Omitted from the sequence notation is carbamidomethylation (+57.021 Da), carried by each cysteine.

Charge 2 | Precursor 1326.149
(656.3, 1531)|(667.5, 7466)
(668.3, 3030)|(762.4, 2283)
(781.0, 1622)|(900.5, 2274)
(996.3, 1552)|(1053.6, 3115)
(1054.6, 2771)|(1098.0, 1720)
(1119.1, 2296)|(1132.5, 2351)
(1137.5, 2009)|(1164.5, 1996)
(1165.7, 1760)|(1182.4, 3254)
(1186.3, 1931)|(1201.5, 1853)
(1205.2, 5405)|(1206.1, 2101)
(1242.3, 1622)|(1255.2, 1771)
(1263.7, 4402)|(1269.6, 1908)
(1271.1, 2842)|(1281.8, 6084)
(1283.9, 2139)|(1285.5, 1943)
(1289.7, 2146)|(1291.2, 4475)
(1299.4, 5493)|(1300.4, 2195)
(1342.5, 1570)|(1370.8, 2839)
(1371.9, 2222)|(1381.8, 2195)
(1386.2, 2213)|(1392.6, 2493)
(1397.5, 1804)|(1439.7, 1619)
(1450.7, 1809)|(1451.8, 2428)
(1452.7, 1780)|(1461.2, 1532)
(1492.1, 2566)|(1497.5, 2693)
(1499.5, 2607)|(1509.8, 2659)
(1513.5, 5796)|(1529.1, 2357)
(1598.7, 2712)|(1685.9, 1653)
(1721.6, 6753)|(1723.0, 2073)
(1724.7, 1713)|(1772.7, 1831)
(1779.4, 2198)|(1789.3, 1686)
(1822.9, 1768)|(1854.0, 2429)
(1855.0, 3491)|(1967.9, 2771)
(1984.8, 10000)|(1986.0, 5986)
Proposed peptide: EIWPSSEEIAEVVESSVLPEM[+15.9949]FK
Match confidence: highly likely, 90%
Modifications: oxidation on M21
Chemical formula: C119H183N25O41S
Monoisotopic mass: 2650.2724 Da
Bonds covered: 9 of 22
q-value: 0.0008
From protein: Aconitate hydratase (KP509_20G029300, A0A8T2SEQ8)
Location: 681-703
Species: Ceratopteris richardii
Precursor neutral mass: 2650.283 Da
Peak assignments: 667.5 y5 | 1053.6 y9 | 1182.4 y10 | 1281.8 y11 | 1509.8 y13 | 1822.9 y16 | 1205.2 y21++ | 1370.8 b12 | 1598.7 b14 | 1685.9 b15 | 1772.7 b16 | 1984.8 b18 | 762.4 y6-H2O | 1164.5 y10-H2O | 1451.8 b13-H2O | 1854.0 b17-H2O | 1165.7 y10-H2O M+1 | 1371.9 b12 M+1 | 1452.7 b13-H2O M+1 | 1986.0 b18 M+1

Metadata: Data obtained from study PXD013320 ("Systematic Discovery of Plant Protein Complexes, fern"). Organism of origin: Ceratopteris richardii. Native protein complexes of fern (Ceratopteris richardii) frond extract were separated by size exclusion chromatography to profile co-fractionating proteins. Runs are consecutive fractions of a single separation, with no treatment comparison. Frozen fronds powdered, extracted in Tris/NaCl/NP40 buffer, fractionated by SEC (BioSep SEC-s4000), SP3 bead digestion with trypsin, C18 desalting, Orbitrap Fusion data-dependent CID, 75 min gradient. Recorded for this sample: run type: fraction series; material: frond extract; extract: native extract, size exclusion chromatography. Peptides were generated by digestion with trypsin. Mass spectrometer used: Orbitrap Fusion. MS2 resolution: low (0.5 m/z tolerance).